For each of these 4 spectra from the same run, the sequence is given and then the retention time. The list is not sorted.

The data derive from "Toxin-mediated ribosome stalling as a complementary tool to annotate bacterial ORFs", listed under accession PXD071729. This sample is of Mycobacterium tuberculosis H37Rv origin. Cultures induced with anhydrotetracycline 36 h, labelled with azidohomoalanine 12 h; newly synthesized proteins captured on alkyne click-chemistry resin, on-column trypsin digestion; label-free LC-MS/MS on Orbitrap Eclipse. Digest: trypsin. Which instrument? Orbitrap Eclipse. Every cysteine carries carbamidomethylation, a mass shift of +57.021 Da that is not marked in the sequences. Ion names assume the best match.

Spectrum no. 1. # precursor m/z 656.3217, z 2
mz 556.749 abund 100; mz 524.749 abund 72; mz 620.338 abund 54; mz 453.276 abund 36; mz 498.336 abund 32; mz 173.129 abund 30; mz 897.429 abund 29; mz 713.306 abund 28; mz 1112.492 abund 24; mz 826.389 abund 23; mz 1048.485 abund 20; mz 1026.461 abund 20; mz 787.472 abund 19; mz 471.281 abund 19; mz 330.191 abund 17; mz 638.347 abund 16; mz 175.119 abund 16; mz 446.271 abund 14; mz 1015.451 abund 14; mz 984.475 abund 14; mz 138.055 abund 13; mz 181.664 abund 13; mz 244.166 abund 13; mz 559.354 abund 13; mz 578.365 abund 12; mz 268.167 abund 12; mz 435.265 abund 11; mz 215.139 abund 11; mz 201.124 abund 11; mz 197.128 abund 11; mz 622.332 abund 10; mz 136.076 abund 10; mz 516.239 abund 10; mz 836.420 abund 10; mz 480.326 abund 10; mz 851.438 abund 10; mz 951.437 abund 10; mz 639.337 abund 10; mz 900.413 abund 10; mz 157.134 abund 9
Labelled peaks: 175.119 y1, 713.306 y5, 826.389 y6, 897.429 y7, 1026.461 y8, 268.167 b3-H2O, 136.076 imm(Y)
Best match: ATLEAICYQSR
Match probability: 99%
RT: 61.0 min

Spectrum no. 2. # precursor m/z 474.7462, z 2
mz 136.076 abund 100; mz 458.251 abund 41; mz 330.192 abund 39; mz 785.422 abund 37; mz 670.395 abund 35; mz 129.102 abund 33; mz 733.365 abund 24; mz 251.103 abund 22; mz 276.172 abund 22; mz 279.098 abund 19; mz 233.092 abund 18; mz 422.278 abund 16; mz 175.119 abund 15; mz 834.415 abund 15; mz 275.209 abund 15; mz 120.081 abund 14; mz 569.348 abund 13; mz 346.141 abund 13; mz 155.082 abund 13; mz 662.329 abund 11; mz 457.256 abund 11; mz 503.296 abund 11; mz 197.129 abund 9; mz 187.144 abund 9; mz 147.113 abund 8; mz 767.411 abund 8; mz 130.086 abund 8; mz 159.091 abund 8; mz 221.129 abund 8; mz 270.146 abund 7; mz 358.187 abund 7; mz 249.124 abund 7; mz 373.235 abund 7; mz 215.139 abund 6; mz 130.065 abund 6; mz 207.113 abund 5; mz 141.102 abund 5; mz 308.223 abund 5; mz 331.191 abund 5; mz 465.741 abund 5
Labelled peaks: 147.113 y1, 275.209 y2, 422.278 y3, 569.348 y4, 670.395 y5, 785.422 y6, 279.098 b2, 129.102 y1-H2O, 130.086 y1-NH3, 767.411 y6-H2O, 251.103 a2, 465.741 prec-H2O(2+), 221.129 int TF-CO, 249.124 int TF, 276.172 int FK, 120.081 imm(F), 136.076 imm(Y)
Best match: YDTFFKK
Match probability: 99%
RT: 50.5 min

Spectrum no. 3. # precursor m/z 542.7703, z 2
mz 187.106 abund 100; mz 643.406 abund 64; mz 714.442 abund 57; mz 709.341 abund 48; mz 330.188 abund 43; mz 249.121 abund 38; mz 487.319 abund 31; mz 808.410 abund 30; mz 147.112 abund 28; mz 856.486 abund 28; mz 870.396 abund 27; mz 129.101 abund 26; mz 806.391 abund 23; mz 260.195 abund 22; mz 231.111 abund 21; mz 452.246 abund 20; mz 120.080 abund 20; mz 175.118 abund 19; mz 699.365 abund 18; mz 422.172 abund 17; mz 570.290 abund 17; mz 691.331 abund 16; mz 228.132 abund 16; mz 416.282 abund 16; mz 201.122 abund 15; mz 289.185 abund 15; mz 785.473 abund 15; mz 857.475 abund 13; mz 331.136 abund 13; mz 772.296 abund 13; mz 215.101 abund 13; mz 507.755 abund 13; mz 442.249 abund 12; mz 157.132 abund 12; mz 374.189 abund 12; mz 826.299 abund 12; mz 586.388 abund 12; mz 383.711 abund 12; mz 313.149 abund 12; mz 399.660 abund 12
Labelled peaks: 147.112 y1, 289.185 y3, 452.246 y4, 709.341 y6, 808.410 y7, 129.101 y1-H2O, 201.122 y2-NH3, 691.331 y6-H2O, 249.121 a2, 120.080 imm(F)
Best match: EFVEQYAAK
Match probability: 99%
Further peaks fit a co-eluting peptide: SNM(ox)GHTQAAAGVAGVIK, 3+, precursor 543.28. Ions: 260.195 y2, 416.282 y4, 487.319 y5, 586.388 y6, 643.406 y7, 714.442 y8, 772.296 b7
RT: 48.9 min

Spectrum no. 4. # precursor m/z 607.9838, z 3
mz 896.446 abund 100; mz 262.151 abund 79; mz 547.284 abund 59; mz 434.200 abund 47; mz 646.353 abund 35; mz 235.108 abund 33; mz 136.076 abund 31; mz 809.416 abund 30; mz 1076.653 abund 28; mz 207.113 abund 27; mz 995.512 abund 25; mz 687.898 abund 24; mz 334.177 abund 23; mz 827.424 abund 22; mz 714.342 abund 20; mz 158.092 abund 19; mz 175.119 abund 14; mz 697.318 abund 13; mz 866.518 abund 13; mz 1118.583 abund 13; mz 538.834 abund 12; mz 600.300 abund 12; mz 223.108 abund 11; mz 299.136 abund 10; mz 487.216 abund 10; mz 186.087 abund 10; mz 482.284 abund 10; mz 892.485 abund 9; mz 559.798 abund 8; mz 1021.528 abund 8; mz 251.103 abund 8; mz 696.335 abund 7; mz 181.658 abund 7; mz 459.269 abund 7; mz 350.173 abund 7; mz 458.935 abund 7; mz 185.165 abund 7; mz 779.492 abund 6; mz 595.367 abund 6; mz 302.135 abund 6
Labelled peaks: 175.119 y1, 262.151 y2, 434.200 y4, 547.284 y5, 646.353 y6, 809.416 y7, 896.446 y8, 995.512 y9, 186.087 b2, 487.216 b5, 600.300 b6, 714.342 b7, 827.424 b8, 696.335 b7-H2O, 697.318 b7-NH3, 158.092 a2, 223.108 int SY-CO, 251.103 int SY, 302.135 int ATE, 350.173 int VSY, 136.076 imm(Y)
Best match: NATEALNLVSYVLGDSR
Match probability: 99%
Further peaks fit a co-eluting peptide: SFVLPGGSPLSALLHVAR, 3+, precursor 607.69. Ions: 235.108 b2, 334.177 b3, 482.284 y4, 595.367 y5, 779.492 y7, 866.518 y8, 1076.653 y10
RT: 116.8 min